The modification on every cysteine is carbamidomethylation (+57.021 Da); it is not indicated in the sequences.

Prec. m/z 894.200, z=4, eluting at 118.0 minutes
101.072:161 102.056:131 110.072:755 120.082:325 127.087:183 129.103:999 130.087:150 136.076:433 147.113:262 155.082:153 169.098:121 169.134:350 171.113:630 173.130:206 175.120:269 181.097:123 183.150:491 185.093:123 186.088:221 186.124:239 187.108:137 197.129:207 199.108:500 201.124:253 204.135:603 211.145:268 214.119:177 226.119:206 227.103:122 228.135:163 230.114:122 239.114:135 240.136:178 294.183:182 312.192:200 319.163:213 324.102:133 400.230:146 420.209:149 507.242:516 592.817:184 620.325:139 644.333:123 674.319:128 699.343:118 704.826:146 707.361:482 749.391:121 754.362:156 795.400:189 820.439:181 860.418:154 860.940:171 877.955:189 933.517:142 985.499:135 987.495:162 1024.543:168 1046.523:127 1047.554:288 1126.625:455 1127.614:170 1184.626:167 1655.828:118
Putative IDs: {"TPLSAAAHTHPVYCVN(+0.98)VVGTQNAHNLISISTDGK": "low, 55%", "TPLSAAAHTHPVYCVNVVGTQNAHNLISISTDGK picked at isotope +1": "low, 40%"}
Deamidation and a 13C precursor both add about 1 Da.
From protein: Cytoplasmic dynein 1 intermediate chain 2 (DYNC1I2, Q13409)
Location: 373-406
Species: Homo sapiens
Marked peaks for the first candidate:
101.072 161 immonium Q
102.056 131 ?
110.072 755 immonium H
120.082 325 ?
127.087 183 ?
129.103 999 y1-H2O
130.087 150 y1-NH3
136.076 433 immonium Y
147.113 262 y1
155.082 153 ?
169.098 121 ?
169.134 350 internal PV-CO
171.113 630 a2
173.130 206 internal LS-CO
175.120 269 ?
181.097 123 b2-H2O
183.150 491 internal PL-CO
185.093 123 ?
186.088 221 internal NA
186.124 239 y2-H2O
187.108 137 y2-NH3
197.129 207 internal PV
199.108 500 b2
201.124 253 internal LS
204.135 603 y2
211.145 268 internal PL
214.119 177 internal AAA
226.119 206 ?
227.103 122 ?
228.135 163 internal NL
230.114 122 internal TQ
239.114 135 internal HT
240.136 178 ?
294.183 182 b3-H2O
312.192 200 b3
319.163 213 y3
324.102 133 internal YC
400.230 146 ?
420.209 149 y4
507.242 516 y5
592.817 184 y11++
620.325 139 y6
644.333 123 ?
674.319 128 ?
699.343 118 ?
704.826 146 ?
707.361 482 y7
749.391 121 b8
754.362 156 ?
795.400 189 ?
820.439 181 y8
860.418 154 ?
860.940 171 ?
877.955 189 y17++
933.517 142 y9
985.499 135 b28+++
987.495 162 b10
1024.543 168 ?
1046.523 127 ?
1047.554 288 y10
1126.625 455 ?
1127.614 170 ?
1184.626 167 y11
1655.828 118 y16

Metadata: Sample organism: Homo sapiens. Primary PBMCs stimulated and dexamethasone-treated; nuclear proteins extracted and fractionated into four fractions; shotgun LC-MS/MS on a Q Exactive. Recorded for this sample: material: peripheral blood mononuclear cells; treatment: inflammatory stimulation plus dexamethasone; extract: nuclear proteins; method: Q Exactive LC-MS/MS. The digestion used trypsin. Peptides were fragmented with HCD.